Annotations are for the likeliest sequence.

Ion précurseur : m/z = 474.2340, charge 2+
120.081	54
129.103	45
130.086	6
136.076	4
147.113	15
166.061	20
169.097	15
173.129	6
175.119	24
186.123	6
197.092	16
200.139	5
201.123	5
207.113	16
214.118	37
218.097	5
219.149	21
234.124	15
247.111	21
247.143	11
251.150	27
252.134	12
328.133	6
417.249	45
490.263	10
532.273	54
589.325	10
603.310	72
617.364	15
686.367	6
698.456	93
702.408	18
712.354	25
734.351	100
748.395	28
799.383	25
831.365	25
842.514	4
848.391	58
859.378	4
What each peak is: 175.119 (y(1)), 417.249 (y(3)), 532.273 (y(4)), 603.310 (y(5)), 734.351 (y(6)), 848.391 (y(7)), 214.118 (b(2)), 831.365 (y(7)-NH3), 197.092 (b(2)-NH3), 328.133 (b(3)-NH3), 186.123 (a(2))
Proposed peptide: VNMADIER (99%)
Elemental formula: C38H66N12O14S
Calculated mass: 946.4542 Da
Precursor error: -0.8 ppm
Matched intensity: 45%
Backbone bonds with an ion: 6 of 7
Measured neutral mass: 946.453 Da
Order not shown by the fragments: I6-E7

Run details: Organisms in this study: Spodoptera frugiperda and Trichoplusia ni. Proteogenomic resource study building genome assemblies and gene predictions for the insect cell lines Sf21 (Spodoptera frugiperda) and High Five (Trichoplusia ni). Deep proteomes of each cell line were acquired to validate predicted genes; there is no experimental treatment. Sample details: strain: High Five; material: cells; extract: tryptic peptides, high pH reversed-phase prefractionated; method: MaxQuant Andromeda peak list, HCD FTMS. Protease for the digest: trypsin. The peak lists were processed by MaxQuant, which moves fragments of known charge to their 1+ m/z.